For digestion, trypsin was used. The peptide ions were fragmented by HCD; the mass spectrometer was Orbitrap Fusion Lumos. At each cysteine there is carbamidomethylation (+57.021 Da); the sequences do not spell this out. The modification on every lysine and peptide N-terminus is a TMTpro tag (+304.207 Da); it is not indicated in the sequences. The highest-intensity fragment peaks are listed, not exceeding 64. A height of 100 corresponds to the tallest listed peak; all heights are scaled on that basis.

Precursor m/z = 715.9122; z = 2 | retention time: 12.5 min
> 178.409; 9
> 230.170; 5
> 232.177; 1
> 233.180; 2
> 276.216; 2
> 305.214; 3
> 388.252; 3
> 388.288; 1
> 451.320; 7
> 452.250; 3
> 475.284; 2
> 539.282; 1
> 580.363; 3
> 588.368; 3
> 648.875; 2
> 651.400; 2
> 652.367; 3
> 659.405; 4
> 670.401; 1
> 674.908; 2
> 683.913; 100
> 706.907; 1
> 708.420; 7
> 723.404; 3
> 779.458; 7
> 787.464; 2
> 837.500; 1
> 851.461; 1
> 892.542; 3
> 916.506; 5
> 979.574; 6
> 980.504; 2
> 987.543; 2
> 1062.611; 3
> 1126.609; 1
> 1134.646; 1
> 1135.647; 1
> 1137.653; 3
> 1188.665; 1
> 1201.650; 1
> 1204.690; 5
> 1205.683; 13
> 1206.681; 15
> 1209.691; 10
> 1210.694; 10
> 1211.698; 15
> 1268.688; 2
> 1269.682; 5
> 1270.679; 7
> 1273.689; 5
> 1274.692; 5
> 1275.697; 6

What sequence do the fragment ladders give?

Precursor at m/z 715.9122 and 2+, hence neutral mass 1429.810 Da.

y ladder, starting at 19.018 for water plus a proton, read from the C-terminus:
y1 451.320: +432.302 = K(+304.21)
y2 580.363: +129.043 = E
y3 651.400: +71.037 = A
y4 708.420: +57.020 = G
y5 779.458: +71.038 = A
y6 892.542: +113.084 = L/I
y7 979.574: +87.032 = S
Gap between the last y ion and the whole peptide (MH+): 451.24 = M(+15.99) with the terminal +304.21

b series from the N-terminal end, starting value H+ (1.007):
b1 452.250: +451.243 = M(+15.99) with the terminal +304.21
b2 539.282: +87.032 = S
b3 652.367: +113.085 = L/I
b4 723.404: +71.037 = A
b 851.461: +128.057 = tentatively Q, or A + G, order unknown
b 980.504: +129.043 = E
Going from the last b ion to the whole peptide (MH+ minus water): 432.30 = K(+304.21)

Spectrum assigned to M(ox)SLAGAEK (calc. 1429.810 Da). Caveat: nothing in these steps tells L from I.

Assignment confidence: 0.99
Interpreted peaks: 451.320 [y1], 580.363 [y2], 651.400 [y3], 708.420 [y4], 779.458 [y5], 892.542 [y6], 979.574 [y7], 452.250 [b1], 539.282 [b2], 652.367 [b3], 723.404 [b4], 851.461 [b6], 980.504 [b7], 475.284 [b2-CH4SO], 588.368 [b3-CH4SO], 659.405 [b4-CH4SO], 787.464 [b6-CH4SO], 916.506 [b7-CH4SO], 683.913 [precursor-CH4SO²⁺], 706.907 [precursor-H2O²⁺], 305.214 [whole tag]